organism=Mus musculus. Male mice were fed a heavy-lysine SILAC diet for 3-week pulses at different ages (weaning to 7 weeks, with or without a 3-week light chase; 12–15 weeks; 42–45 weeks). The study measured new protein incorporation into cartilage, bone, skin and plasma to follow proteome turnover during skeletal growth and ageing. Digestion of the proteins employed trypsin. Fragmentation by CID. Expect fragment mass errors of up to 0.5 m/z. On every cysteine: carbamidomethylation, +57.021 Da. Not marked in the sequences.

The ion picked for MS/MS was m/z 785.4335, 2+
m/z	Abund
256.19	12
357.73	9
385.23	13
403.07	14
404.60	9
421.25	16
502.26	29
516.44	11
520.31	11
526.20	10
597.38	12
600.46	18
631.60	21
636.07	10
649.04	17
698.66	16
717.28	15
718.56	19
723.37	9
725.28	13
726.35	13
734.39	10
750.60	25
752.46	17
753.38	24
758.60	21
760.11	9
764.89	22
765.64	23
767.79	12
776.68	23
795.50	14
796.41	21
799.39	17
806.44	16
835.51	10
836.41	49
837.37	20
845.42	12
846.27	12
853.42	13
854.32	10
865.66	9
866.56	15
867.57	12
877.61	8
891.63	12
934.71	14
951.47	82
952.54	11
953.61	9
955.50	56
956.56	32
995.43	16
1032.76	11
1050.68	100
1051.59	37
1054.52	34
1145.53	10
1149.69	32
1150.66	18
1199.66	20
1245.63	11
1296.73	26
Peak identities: y5 = 631.60; y6 = 765.64; y7 = 836.41; y8 = 951.47; y9 = 1050.68; y10 = 1149.69; y11 = 1296.73; y11++ = 649.04; y12++ = 698.66; b4 = 421.25; b5 = 520.31; b7 = 734.39; b3-H2O = 256.19; b4-H2O = 403.07; y4 or b5-H2O = 502.26; precursor-H2O++ = 776.68; y7 isotope = 837.37; y8 isotope = 952.54; y9 isotope = 1051.59; y10 isotope = 1150.66
Best hit: SSVFVVDAK[Label:13C(6)]ESYVK[Label:13C(6)] [secure, 99%]
Chemical formula: C59[13C]12H112N16O23; Error: +2.3 ppm; Explained intensity: 45%; Bond coverage: 8 of 13; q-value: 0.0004; Protein: Myosin-4 (Myh4, Q5SX39); Organism: Mus musculus; Neutral mass: 1568.852 Da; Residues whose order the peaks leave open: E10-K14